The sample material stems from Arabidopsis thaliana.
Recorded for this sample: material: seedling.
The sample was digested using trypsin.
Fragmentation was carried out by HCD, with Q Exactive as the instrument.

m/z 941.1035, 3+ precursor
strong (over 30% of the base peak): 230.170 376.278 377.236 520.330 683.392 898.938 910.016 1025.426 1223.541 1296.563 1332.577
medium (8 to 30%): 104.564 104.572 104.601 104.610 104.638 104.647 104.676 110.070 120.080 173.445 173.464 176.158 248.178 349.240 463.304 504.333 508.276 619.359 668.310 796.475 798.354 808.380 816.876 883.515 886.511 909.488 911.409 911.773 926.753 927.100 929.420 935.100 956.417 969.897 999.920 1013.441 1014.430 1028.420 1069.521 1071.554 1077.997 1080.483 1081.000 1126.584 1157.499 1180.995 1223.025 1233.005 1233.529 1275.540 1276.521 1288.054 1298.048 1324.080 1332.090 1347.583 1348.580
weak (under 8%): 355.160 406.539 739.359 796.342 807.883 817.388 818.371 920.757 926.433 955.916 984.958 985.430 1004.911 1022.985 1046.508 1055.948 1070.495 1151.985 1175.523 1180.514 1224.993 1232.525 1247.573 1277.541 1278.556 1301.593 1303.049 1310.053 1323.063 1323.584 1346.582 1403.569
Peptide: (tmt)-FMC(cam)QGGDFTAGNGTGGESIYGSK(tmt), carrying a sodium ion in place of a proton (+21.982 Da) at an undetermined site
How sure: strong
Runners-up: none found
Precursor neutral mass: 2820.289 Da
Matched peaks: 120.080 [immonium F], 230.170 [tag ion], 349.240 [a1], 376.278 [y1], 377.236 [b1], 463.304 [y2], 508.276 [b2], 520.330 [y3], 668.310 [b3], 683.392 [y4], 739.359 [y13(2+)], 796.475 [y5], 816.876 [y15-NH3(2+)], 883.515 [y6], 898.938 [y16(2+)], 935.100 [prec-H2O(3+)], 984.958 [y18(2+)], 1025.426 [b7], 1157.499 [y21(2+)], 1223.025 [y22(2+)]